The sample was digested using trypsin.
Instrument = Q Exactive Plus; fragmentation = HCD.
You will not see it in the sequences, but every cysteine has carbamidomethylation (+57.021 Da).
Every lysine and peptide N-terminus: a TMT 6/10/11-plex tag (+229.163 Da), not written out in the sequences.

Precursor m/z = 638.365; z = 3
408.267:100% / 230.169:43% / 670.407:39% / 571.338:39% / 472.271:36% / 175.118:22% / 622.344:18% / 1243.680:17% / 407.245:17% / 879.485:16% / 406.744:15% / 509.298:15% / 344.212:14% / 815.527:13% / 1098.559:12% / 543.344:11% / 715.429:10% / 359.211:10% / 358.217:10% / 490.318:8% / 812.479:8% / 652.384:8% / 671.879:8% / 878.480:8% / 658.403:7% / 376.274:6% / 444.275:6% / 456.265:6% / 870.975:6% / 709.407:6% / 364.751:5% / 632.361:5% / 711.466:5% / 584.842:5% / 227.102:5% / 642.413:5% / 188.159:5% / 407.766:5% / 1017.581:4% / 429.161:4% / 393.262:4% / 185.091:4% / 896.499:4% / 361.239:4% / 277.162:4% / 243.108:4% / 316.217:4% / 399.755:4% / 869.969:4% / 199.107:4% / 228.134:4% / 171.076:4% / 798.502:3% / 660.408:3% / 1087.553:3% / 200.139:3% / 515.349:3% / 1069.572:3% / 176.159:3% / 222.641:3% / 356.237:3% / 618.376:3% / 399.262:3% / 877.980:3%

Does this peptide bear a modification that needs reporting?
No, nothing to report.

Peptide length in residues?
Residue count: 13.

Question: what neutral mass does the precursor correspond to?
1912.073 Da, which is the difference m/z − 1.00728 multiplied by 3.

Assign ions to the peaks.
ion	m/z
y1 +R	175.118
y4++ +PVK	364.751
y5 +S	815.527
y5++	408.267
y7 +SD	1017.581
y7++	509.298
y9 +PE	1243.680
y9++	622.344
y10++ +V	671.879
b1 +N	344.212
b2 +Q	472.271
b3 +V	571.338
b4 +V	670.407
b6 +PE	896.499
b8 +SD	1098.559
y2-NH3	515.349
y4-NH3	711.466
y4-NH3++	356.237
y5-NH3	798.502
y5-H2O++	399.262
y5-NH3++	399.755
a1	316.217
a2	444.275
a3	543.344
a4	642.413
parent-H2O+++	632.361
internal SP	185.091
internal PE-CO	199.107
internal QV-CO	200.139
internal PE	227.102
internal QV	228.134
internal PESD	429.161
intact tag	230.169

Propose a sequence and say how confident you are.
#1 NQVVPESDSPVKR [secure]